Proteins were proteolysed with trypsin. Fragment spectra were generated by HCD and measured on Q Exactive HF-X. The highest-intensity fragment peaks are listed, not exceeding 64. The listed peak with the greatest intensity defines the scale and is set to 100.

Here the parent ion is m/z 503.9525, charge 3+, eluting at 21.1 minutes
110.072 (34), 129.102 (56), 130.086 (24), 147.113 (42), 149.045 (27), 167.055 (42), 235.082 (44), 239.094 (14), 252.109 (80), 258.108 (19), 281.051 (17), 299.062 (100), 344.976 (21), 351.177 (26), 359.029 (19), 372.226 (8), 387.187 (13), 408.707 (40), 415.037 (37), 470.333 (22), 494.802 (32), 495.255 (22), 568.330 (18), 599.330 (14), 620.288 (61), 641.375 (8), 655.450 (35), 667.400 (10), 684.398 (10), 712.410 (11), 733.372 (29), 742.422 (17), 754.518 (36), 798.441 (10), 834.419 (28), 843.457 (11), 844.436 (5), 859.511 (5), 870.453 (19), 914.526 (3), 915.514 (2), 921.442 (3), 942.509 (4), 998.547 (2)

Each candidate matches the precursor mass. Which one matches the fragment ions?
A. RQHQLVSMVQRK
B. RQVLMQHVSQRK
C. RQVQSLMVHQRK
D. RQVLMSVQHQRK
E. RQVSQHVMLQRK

Pick C, RQVQSLMVHQRK. b and y ions with a match: 1 for A, 1 for B, 9 for C, 3 for D and 2 for E.

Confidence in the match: confident, 99%
Peak labels: 129.102 -> y1-H2O, 147.113 -> y1, 110.072 -> immonium H, 130.086 -> y1-NH3, 568.330 -> y4, 599.330 -> b5, 712.410 -> b6, 843.457 -> b7, 667.400 -> y5, 798.441 -> y6, 942.509 -> b8, 914.526 -> a8, 998.547 -> y8